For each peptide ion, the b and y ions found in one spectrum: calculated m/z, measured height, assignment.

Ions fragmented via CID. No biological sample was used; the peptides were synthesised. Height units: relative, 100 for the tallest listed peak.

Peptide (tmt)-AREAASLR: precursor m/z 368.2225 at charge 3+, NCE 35
- {175.119, 94} [y1+]
- {188.121, 3} [y3++]
- {223.640, 6} [y4++]
- {229.158, 29} [b2++]
- {259.158, 6} [y5++]
- {288.203, 24} [y2+]
- {293.679, 26} [b3++]
- {301.207, 26} [b1+]
- {323.680, 21} [y6++]
- {329.198, 32} [b4++]
- {375.235, 41} [y3+]
- {408.232, 100} [b6++]
- {446.272, 59} [y4+]
- {457.308, 15} [b2+]
- {464.774, 91} [b7++]
- {517.309, 32} [y5+]
- {586.351, 3} [b3+]
- {646.352, 9} [y6+]
- {815.457, 6} [b6+]

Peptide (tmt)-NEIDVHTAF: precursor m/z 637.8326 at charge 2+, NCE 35
- {237.123, 5} [y2+]
- {338.171, 7} [y3+]
- {469.251, 51} [b6++]
- {473.256, 4} [b2+]
- {475.230, 7} [y4+]
- {519.775, 100} [b7++]
- {555.293, 59} [b8++]
- {574.298, 29} [y5+]
- {586.340, 3} [b3+]
- {689.325, 1} [y6+]
- {701.367, 86} [b4+]
- {800.435, 31} [b5+]
- {802.409, 3} [y7+]
- {937.494, 11} [b6+]

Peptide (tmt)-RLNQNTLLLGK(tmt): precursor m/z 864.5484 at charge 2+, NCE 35
- {376.276, 30} [y1+]
- {386.271, 7} [b1+]
- {386.778, 2} [y5++]
- {433.297, 45} [y2+]
- {478.777, 2} [b6++]
- {499.355, 2} [b2+]
- {535.319, 7} [b7++]
- {546.381, 36} [y3+]
- {591.861, 7} [b8++]
- {613.398, 7} [b3+]
- {648.404, 6} [b9++]
- {659.465, 26} [y4+]
- {671.916, 2} [y10++]
- {676.914, 2} [b10++]
- {741.457, 19} [b4+]
- {772.549, 15} [y5+]
- {855.500, 100} [b5+]
- {873.597, 14} [y6+]
- {956.547, 8} [b6+]
- {987.640, 15} [y7+]
- {1069.632, 15} [b7+]
- {1115.699, 6} [y8+]
- {1182.716, 30} [b8+]
- {1229.741, 8} [y9+]
- {1295.800, 36} [b9+]
- {1342.826, 17} [y10+]
- {1352.821, 23} [b10+]

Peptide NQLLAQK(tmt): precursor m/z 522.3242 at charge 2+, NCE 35
- {243.109, 21} [b2+]
- {344.731, 4} [y4++]
- {356.193, 41} [b3+]
- {376.276, 46} [y1+]
- {401.273, 8} [y5++]
- {465.303, 10} [y6++]
- {469.277, 52} [b4+]
- {504.334, 100} [y2+]
- {540.314, 24} [b5+]
- {575.371, 79} [y3+]
- {668.373, 17} [b6+]
- {688.456, 44} [y4+]
- {801.540, 25} [y5+]

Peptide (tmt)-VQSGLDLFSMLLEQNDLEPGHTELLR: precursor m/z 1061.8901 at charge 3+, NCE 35
- {329.239, 2} [b1+]
- {384.722, 1} [y6++]
- {401.287, 3} [y3+]
- {457.297, 5} [b2+]
- {461.759, 5} [y8++]
- {526.280, 1} [y9++]
- {530.330, 3} [y4+]
- {544.329, 2} [b3+]
- {582.822, 5} [y10++]
- {601.351, 3} [b4+]
- {631.377, 10} [y5+]
- {640.336, 1} [y11++]
- {697.357, 2} [y12++]
- {714.435, 6} [b5+]
- {761.386, 5} [y13++]
- {768.436, 7} [y6+]
- {825.458, 9} [y7+]
- {825.908, 5} [y14++]
- {829.462, 19} [b6+]
- {882.450, 3} [y15++]
- {922.510, 100} [y8+]
- {938.992, 2} [y16++]
- {942.546, 21} [b7+]
- {1004.512, 4} [y17++]
- {1051.553, 8} [y9+]
- {1089.614, 16} [b8+]
- {1121.562, 13} [y19++]
- {1164.637, 7} [y10+]
- {1176.646, 9} [b9+]
- {1178.104, 4} [y20++]
- {1277.146, 7} [b21++]
- {1279.664, 9} [y11+]
- {1307.687, 11} [b10+]
- {1320.671, 4} [y23++]
- {1327.670, 8} [b22++]
- {1364.187, 2} [y24++]
- {1392.192, 5} [b23++]
- {1393.707, 13} [y12+]
- {1420.771, 22} [b11+]
- {1448.734, 6} [b24++]
- {1505.276, 17} [b25++]
- {1521.766, 4} [y13+]
- {1533.855, 18} [b12+]
- {1650.808, 7} [y14+]
- {1662.897, 13} [b13+]
- {1763.892, 2} [y15+]
- {1790.956, 2} [b14+]
- {1876.976, 1} [y16+]

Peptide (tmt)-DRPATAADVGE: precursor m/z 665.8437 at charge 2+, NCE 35
- {345.197, 5} [b1+]
- {421.240, 2} [b6++]
- {456.759, 3} [b7++]
- {501.298, 2} [b2+]
- {514.272, 100} [b8++]
- {563.806, 14} [b9++]
- {592.317, 12} [b10++]
- {830.389, 1} [y9+]
- {841.473, 1} [b6+]
- {912.510, 2} [b7+]
- {986.490, 5} [y10+]
- {1027.537, 5} [b8+]
- {1126.605, 2} [b9+]

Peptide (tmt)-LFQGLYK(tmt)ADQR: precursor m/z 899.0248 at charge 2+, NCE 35
- {303.178, 38} [y2+]
- {343.254, 7} [b1+]
- {489.242, 2} [y4+]
- {490.323, 5} [b2+]
- {590.338, 2} [y8++]
- {618.381, 6} [b3+]
- {654.908, 3} [b7++]
- {675.403, 3} [b4+]
- {690.426, 1} [b8++]
- {727.901, 5} [y10++]
- {747.940, 10} [b9++]
- {788.487, 5} [b5+]
- {811.969, 6} [b10++]
- {846.500, 4} [y5+]
- {951.550, 2} [b6+]
- {1009.563, 5} [y6+]
- {1122.647, 2} [y7+]
- {1179.668, 9} [y8+]
- {1307.727, 4} [y9+]
- {1308.808, 6} [b7+]
- {1379.845, 3} [b8+]
- {1454.795, 10} [y10+]
- {1494.872, 100} [b9+]
- {1622.931, 4} [b10+]

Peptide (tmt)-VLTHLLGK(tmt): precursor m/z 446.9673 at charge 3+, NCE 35
- {329.239, 1} [b1+]
- {330.236, 4} [y4++]
- {340.718, 100} [b4++]
- {376.276, 5} [y1+]
- {397.260, 56} [b5++]
- {433.297, 64} [y2+]
- {453.802, 13} [b6++]
- {482.313, 3} [b7++]
- {543.370, 11} [b3+]
- {546.381, 69} [y3+]
- {659.465, 12} [y4+]
- {680.429, 25} [b4+]